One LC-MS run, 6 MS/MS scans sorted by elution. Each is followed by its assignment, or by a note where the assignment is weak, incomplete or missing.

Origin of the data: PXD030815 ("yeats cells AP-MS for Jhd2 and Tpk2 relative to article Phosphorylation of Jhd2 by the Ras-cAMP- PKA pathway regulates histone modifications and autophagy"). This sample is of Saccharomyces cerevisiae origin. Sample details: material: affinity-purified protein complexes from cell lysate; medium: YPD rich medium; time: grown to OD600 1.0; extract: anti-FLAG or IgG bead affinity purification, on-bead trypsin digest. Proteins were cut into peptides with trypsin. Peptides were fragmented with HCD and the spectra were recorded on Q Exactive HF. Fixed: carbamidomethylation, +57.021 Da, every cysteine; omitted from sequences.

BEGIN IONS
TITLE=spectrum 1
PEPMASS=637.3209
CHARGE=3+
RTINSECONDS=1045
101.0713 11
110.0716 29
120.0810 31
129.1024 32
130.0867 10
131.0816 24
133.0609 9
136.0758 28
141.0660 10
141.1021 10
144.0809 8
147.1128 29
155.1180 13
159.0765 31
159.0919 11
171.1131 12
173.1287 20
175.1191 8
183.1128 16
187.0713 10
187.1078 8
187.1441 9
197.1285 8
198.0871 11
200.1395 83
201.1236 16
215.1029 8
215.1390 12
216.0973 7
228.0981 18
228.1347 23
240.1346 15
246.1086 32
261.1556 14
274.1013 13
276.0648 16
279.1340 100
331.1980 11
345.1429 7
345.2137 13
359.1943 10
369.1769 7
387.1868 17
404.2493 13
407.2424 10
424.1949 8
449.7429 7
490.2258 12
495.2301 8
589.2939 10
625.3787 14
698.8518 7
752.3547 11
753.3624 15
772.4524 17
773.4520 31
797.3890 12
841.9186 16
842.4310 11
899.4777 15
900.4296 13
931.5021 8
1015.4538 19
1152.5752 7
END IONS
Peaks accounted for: {"a2": 200.1395, "y1-H2O": 129.1024, "y1": 147.1128, "Imm-H": 110.0716, "b2": 228.1347, "y16 2+": 841.9186, "y4": 404.2493, "y15-H2O 2+": 797.3890, "b9 2+": 490.2258, "Imm-W": 159.0919, "Imm-Q": 101.0713, "y1-NH3": 130.0867, "ATNH internal": 424.1949, "y9": 931.5021, "y13 2+": 698.8518}
Peptide matches:
1. NIATNHAQEGGNWLTGVK - 0.80
2. anything else - 0.20

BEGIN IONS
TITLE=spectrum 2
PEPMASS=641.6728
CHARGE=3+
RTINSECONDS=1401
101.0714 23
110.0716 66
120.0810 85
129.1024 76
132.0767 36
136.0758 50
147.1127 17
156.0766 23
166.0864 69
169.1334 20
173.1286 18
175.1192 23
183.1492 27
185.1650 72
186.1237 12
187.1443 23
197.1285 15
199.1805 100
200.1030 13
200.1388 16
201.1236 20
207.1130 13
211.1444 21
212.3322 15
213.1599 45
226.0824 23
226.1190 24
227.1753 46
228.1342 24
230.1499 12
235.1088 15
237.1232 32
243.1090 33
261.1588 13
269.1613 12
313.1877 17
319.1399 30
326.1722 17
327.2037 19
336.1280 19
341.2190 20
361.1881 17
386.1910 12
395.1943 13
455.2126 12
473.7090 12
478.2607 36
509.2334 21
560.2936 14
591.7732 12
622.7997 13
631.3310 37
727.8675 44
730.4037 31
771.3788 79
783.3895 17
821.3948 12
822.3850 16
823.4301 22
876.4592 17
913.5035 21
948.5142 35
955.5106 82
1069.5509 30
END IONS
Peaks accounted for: {"a2": 199.1805, "y7": 771.3788, "Imm-H": 110.0716, "Imm-Y": 136.0758, "b2": 227.1753, "y13 2+": 727.8675, "y2": 319.1399, "GLG internal": 228.1342, "Imm-Q": 101.0714, "b3": 341.2190, "TKP internal": 327.2037, "PLD internal": 326.1722, "y14-NH3 2+": 783.3895, "y11 2+": 622.7997, "y7 2+": 386.1910, "PLDE internal": 455.2126}
Peptide matches:
1. LLNQPLDETKPGLGQHY - 0.75
2. anything else - 0.25

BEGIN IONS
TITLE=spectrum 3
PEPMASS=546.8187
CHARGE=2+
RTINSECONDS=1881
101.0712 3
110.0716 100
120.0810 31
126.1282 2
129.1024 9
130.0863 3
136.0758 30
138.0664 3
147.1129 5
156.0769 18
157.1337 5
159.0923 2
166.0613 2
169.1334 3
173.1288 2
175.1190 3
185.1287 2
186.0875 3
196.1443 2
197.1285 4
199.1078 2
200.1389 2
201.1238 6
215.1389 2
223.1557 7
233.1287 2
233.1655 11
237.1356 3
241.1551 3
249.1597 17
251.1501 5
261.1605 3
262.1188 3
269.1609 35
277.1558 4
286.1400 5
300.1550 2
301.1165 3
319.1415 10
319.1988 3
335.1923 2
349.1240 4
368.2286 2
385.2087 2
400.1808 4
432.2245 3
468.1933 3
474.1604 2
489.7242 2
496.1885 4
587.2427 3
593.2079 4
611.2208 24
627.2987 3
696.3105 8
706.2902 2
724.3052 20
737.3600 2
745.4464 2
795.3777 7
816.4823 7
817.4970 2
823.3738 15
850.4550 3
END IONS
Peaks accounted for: {"Imm-Y": 136.0758, "a2": 249.1597, "y1-H2O": 129.1024, "y8": 816.4823, "y2-NH3": 201.1238, "y1": 147.1129, "b2": 277.1558, "y3": 319.1988, "y1-NH3": 130.0863, "y7": 745.4464, "y2-H2O": 200.1389}
Peptide matches:
1. YLADVVLTAK - 0.55
2. anything else - 0.45

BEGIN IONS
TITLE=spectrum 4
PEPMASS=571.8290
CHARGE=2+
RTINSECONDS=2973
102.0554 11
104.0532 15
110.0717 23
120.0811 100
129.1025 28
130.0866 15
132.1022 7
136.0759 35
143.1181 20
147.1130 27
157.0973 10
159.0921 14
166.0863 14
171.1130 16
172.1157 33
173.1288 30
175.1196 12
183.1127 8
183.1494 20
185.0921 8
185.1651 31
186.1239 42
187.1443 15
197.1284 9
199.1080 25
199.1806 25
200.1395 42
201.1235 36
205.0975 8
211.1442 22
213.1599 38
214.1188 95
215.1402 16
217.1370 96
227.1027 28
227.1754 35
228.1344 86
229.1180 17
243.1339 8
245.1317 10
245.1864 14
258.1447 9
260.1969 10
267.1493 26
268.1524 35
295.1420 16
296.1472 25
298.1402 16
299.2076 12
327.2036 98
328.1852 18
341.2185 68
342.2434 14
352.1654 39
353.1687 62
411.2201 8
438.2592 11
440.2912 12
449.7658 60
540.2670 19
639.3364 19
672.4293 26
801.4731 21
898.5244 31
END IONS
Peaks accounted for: {"a2": 217.1370, "y8 2+": 449.7658, "y8": 898.5244, "y1-H2O": 129.1025, "y1": 147.1130, "y6": 672.4293, "y7": 801.4731, "Imm-M": 104.0532, "y1-NH3": 130.0866, "Imm-E": 102.0554, "y2": 260.1969, "b2": 245.1317}
Peptide matches:
1. MIPEALEVLK - 0.80
2. anything else - 0.20

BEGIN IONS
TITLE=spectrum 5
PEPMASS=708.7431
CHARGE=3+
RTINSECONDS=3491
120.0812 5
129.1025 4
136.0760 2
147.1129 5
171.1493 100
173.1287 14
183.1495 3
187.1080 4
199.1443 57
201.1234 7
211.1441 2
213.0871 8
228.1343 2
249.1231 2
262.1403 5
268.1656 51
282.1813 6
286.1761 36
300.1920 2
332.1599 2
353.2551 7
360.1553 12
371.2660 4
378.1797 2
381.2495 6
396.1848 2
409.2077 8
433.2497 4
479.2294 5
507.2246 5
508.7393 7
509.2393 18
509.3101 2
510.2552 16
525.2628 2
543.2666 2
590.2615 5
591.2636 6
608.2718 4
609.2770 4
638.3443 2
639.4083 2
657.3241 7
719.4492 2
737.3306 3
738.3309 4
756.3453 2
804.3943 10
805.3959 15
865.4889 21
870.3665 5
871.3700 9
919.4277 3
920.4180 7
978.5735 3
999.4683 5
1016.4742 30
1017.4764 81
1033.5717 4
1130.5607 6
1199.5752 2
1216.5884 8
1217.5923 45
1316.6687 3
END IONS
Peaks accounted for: {"y7": 865.4889, "b3": 282.1813, "y7 2+": 433.2497, "b10": 1033.5717, "a2": 183.1495, "y8": 978.5735, "b5": 509.3101, "b2": 211.1441, "b7": 719.4492}
Peptide matches:
1. PLANLPLAENILPEIITHR - 0.50
2. anything else - 0.50

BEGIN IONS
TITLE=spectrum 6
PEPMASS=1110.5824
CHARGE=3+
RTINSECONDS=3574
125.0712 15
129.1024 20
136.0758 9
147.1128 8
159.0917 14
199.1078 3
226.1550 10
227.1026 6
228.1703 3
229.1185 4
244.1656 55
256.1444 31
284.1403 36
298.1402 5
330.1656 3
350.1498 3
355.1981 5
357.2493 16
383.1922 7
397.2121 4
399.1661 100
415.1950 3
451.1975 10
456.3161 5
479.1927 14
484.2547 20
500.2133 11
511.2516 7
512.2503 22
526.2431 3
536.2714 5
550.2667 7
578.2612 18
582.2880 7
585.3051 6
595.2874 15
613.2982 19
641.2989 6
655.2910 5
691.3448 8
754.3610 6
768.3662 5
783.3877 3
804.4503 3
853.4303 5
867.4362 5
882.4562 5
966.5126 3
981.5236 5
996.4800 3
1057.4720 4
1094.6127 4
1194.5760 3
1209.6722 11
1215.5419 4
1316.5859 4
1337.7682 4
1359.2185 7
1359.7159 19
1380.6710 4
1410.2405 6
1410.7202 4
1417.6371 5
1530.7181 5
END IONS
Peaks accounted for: {"b3": 399.1661, "y2": 244.1656, "b2": 284.1403, "a2": 256.1444, "b4": 512.2503, "y1-H2O": 129.1024, "a4": 484.2547, "y25 2+ isotope": 1359.7159, "b5": 613.2982, "y3": 357.2493, "b5-H2O": 595.2874, "Imm-W": 159.0917, "y11": 1209.6722, "y2-H2O": 226.1550, "y1": 147.1128, "PEGVQA internal": 582.2880, "PEGVQ internal": 511.2516, "y25 2+": 1359.2185, "PEGV internal": 383.1922, "a5": 585.3051, "PE internal": 227.1026, "PEAVEE internal": 655.2910, "PEA internal": 298.1402, "KPE internal": 355.1981, "y4": 456.3161, "y12": 1337.7682, "y10-H2O": 1094.6127, "DI internal": 229.1185, "WDI internal": 415.1950, "TP internal": 199.1078, "DIT internal": 330.1656, "b11": 1194.5760, "VK internal": 228.1703}
Peptide matches:
1. PWDITPEGVQAWVEDGLVKPEAVEEVVLPK - 0.90